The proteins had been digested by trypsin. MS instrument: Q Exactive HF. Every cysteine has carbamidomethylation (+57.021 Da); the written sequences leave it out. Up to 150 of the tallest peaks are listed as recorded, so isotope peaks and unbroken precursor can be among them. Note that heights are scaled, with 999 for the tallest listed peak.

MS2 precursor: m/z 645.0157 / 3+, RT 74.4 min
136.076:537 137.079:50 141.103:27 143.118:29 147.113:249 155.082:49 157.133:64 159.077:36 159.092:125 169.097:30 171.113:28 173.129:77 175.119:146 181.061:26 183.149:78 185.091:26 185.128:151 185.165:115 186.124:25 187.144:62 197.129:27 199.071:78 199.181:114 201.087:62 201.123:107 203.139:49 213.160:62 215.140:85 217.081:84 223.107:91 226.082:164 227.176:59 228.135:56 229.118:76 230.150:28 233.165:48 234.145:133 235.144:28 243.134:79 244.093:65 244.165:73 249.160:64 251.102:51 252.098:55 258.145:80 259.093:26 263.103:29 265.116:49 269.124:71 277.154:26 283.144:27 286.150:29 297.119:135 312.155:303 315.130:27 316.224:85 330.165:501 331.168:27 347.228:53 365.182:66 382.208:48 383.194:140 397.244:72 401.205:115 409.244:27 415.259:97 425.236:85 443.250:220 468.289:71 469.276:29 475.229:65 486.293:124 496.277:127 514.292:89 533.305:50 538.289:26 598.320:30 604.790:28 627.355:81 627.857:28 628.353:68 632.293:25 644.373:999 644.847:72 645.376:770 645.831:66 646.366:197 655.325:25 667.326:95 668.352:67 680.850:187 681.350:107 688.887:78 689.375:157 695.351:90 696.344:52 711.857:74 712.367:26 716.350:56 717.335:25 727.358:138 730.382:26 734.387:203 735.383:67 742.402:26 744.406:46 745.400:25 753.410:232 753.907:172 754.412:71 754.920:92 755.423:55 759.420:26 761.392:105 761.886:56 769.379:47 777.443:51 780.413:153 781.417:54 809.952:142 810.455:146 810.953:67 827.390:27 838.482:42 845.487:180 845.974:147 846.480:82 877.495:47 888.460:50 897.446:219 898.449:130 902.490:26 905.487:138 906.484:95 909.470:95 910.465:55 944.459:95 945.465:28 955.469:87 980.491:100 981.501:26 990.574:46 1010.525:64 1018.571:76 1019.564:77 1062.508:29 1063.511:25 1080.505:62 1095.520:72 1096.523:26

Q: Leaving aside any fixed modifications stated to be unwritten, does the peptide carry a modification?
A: The answer is no.

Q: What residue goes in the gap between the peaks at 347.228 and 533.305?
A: The peaks are 186.077 apart, matching tryptophan (W) with residue mass 186.079.

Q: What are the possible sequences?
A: ENALERPILYSNWLSK
Probability correct: 90%

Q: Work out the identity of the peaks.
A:
mz,ion
136.076,imm. Y
137.079,imm. Y isotope
147.113,y1
159.092,imm. W
226.082,b2-H2O
234.145,y2
244.093,b2
297.119,b3-H2O
315.130,b3
347.228,y3
533.305,y4
688.887,y11++
695.351,b6-H2O
734.387,y6
744.406,y12-H2O++
753.410,y12++
753.907,y12++ isotope
754.412,y12++ 2nd isotope
754.920,y12++ 3rd isotope
809.952,y13++
810.455,y13++ isotope
810.953,y13++ 2nd isotope
897.446,y7
898.449,y7 isotope
902.490,y15++
905.487,b8-H2O
906.484,b8-H2O isotope
1010.525,y8
1018.571,b9-H2O

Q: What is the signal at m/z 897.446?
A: m/z: 897.446 | Ion: y7 | Description: the last 7 residues (YSNWLSK), charge 1+

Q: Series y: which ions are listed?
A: y1, y2, y3, y4, y6, y7, y8, y11, y12, y13 and y15.

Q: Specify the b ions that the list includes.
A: b2 and b3.

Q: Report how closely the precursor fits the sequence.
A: Theoretical m/z = 645.0108, thus error = +7.6 ppm.